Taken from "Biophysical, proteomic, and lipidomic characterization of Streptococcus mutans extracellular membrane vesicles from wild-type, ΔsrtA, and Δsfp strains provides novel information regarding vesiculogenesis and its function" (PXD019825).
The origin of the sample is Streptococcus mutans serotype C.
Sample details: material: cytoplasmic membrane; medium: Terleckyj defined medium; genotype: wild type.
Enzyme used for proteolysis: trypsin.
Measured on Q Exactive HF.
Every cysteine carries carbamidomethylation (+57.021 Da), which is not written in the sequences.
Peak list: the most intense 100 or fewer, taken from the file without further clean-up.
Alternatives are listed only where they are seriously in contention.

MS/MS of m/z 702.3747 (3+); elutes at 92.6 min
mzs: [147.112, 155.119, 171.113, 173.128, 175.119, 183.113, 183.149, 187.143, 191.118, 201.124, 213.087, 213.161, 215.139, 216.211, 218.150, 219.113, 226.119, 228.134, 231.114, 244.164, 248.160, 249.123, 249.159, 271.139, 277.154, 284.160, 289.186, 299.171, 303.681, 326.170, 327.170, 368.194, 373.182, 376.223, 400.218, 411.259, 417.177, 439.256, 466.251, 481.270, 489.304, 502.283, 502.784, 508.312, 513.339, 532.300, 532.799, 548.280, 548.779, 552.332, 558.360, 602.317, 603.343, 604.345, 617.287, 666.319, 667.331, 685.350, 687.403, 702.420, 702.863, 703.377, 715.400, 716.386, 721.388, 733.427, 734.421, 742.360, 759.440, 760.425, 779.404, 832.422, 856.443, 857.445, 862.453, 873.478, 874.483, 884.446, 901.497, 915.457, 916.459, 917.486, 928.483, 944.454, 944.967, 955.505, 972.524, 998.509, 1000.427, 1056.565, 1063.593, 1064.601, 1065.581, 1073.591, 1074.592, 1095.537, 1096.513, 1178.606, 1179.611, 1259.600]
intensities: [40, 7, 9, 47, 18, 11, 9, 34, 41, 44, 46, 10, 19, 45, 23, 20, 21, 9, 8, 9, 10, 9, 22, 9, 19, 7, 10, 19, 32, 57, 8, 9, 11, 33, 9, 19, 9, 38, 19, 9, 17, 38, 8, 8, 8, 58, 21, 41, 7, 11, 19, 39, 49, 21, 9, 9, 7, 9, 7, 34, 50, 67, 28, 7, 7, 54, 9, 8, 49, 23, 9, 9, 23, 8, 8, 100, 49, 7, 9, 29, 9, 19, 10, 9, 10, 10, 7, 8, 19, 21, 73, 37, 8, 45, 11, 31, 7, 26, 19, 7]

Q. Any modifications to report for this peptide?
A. Modifications to report: none.

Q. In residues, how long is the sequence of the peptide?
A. Residue count: 21.

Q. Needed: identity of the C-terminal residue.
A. Lysine, K.

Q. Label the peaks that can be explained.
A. y1 +K (147.112) | y2 +A (218.150) | y3 +A (289.186) | y4 +S (376.223) | y5 +L (489.304) | y6 +N (603.343) | y8 +GV (759.440) | y9 +N (873.478) | y11 +TV (1073.591) | b2 +IG (171.113) | b3 +Q (299.171) | b4 +T (400.218) | b7 +VAD (685.350) | b8 +F (832.422) | y2-NH3 (201.124) | y9-NH3 (856.443) | y10-NH3 (955.505) | y11-NH3 (1056.565) | b5-H2O (481.270) | b7-H2O (667.331) | b9-H2O (915.457) | int VNG (271.139) | y6 isotope (604.345) | y9-NH3 isotope (857.445) | y9 isotope (874.483) | b9-H2O isotope (916.459) | y11 isotope (1074.592)

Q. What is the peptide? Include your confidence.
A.
#1 IGQTVADFTVTVNGVNLSAAK: 0.90

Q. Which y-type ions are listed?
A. y1, y2, y3, y4, y5, y6, y8, y9 and y11.

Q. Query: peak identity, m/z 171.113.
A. Ion b2 is the peak at m/z 171.113: the first 2 residues (IG), charge 1+.